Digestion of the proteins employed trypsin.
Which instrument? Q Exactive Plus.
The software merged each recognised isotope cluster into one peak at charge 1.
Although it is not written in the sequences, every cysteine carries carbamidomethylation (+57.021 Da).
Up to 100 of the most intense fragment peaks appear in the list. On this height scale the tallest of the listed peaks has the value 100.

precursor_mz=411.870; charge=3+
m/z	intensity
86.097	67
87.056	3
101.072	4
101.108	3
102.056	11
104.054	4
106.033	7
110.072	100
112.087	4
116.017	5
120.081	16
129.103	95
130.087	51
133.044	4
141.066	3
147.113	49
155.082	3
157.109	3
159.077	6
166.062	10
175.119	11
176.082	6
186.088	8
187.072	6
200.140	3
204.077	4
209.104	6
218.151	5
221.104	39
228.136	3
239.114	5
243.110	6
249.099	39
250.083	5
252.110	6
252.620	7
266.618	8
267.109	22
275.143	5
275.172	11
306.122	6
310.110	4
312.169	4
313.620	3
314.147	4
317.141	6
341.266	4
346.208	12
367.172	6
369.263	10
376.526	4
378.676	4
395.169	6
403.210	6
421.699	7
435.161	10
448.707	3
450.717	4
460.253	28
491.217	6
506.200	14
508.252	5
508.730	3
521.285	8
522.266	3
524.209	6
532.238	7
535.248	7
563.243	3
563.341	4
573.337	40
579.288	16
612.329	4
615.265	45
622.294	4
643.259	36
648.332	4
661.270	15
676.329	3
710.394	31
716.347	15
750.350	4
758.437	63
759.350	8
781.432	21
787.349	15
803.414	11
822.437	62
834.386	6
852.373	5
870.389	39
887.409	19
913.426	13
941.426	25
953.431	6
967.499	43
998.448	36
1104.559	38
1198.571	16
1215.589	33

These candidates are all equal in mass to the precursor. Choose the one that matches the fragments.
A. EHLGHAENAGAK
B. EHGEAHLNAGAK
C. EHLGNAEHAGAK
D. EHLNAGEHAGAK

The answer is B.

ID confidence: secure
Annotation:
147.113,y1
218.151,y2
275.172,y3
346.208,y4
460.253,y5
573.337,y6
710.394,y7
781.432,y8
967.499,y10
1104.559,y11
267.109,b2
524.209,b5
661.270,b6
508.730,b10 2+
129.103,y1-H2O
130.087,y1-NH3
200.140,y2-H2O
249.099,b2-H2O
306.122,b3-H2O
435.161,b4-H2O
506.200,b5-H2O
643.259,b6-H2O
378.676,b7-H2O 2+
870.389,b8-H2O
941.426,b9-H2O
998.448,b10-H2O
535.248,b11-H2O 2+
102.056,a1
239.114,a2
159.077,int GE-CO
186.088,int NA
187.072,int GE
209.104,int AH
228.136,int LN
243.110,int NAG
314.147,int NAGA
395.169,int HGEA
86.097,Imm-L/I
87.056,Imm-N
101.108,Imm-K
110.072,Imm-H